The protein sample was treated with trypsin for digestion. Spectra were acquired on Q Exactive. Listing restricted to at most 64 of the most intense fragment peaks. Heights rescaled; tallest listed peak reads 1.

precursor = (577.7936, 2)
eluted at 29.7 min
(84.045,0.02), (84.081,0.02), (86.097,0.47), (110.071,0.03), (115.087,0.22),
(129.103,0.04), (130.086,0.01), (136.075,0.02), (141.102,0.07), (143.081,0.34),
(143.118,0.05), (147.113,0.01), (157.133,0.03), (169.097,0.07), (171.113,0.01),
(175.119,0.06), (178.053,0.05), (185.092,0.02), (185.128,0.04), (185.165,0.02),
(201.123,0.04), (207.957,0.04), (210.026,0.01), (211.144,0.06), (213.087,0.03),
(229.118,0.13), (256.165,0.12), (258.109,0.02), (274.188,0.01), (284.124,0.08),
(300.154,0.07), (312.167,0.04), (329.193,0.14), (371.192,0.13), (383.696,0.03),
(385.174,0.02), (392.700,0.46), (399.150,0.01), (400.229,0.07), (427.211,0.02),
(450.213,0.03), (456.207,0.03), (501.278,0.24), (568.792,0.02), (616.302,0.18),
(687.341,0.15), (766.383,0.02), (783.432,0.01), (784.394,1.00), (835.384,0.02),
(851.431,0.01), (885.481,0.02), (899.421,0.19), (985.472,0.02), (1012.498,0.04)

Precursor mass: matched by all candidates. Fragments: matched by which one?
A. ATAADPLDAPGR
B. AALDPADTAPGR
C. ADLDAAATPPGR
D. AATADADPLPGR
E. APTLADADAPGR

It's B: AALDPADTAPGR. Matching the b and y ions to the spectrum gives 3 for A, 14 for B, 3 for C, 4 for D and 4 for E.

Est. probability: 0.99
Peak labels: [(784.394, "y8"), (86.097, "imm L/I"), (392.700, "y8^2"), (143.081, "b2"), (501.278, "y5"), (115.087, "a2"), (899.421, "y9"), (616.302, "y6"), (687.341, "y7"), (329.193, "y3"), (371.192, "b4"), (229.118, "int(LD)"), (256.165, "b3"), (284.124, "int(DPA)"), (169.097, "int(PA)"), (400.229, "y4"), (300.154, "int(ALD)"), (141.102, "int(PA-CO)"), (175.119, "y1"), (1012.498, "y10"), (312.167, "y3-NH3"), (185.128, "int(AL)"), (201.123, "int(LD-CO)"), (450.213, "y9^2"), (157.133, "int(AL-CO)"), (383.696, "y8-H2O^2"), (213.087, "int(DP)"), (456.207, "int(PADTA)"), (766.383, "y8-H2O"), (185.092, "int(DP-CO)"), (385.174, "int(PADT)"), (568.792, "p-H2O^2"), (399.150, "int(DPAD)")]